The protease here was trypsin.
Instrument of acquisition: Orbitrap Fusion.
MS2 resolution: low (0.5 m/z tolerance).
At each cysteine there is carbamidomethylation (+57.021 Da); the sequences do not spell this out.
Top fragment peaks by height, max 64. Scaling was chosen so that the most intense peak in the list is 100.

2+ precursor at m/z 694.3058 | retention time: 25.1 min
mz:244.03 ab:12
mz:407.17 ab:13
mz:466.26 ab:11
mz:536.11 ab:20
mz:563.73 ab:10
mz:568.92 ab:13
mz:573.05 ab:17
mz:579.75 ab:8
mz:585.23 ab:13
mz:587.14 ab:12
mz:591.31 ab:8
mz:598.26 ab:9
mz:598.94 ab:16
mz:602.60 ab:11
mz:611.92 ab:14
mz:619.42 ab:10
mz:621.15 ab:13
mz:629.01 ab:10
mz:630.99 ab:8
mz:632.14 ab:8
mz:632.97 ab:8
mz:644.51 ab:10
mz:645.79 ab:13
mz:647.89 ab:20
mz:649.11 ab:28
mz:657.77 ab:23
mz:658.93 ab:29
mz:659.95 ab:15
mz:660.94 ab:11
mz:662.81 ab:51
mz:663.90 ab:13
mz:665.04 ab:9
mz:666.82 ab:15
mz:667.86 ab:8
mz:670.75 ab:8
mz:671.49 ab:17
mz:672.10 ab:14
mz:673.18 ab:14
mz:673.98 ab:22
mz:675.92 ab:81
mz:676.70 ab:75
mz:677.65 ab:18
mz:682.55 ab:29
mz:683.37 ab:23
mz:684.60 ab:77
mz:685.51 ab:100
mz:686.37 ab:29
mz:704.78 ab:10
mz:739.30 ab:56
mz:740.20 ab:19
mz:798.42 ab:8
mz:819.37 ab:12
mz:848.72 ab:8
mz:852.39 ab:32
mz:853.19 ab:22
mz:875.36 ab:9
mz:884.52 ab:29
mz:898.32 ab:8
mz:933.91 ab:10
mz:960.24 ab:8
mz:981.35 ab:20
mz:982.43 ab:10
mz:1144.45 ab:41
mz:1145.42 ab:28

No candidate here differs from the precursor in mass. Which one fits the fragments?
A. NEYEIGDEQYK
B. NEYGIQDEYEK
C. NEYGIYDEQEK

Choice A, NEYEIGDEQYK. Ion matches (b and y): 10 for A, 6 for B and 7 for C.

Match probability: 0.99
Peaks accounted for: prec-H2O++ at 685.51 | y6 at 739.30 | y9 at 1144.45 | y7 at 852.39 | y9 isotope at 1145.42 | y7 isotope at 853.19 | b4 at 536.11 | y8 at 981.35 | y6 isotope at 740.20 | b3 at 407.17 | b2 at 244.03 | y8 isotope at 982.43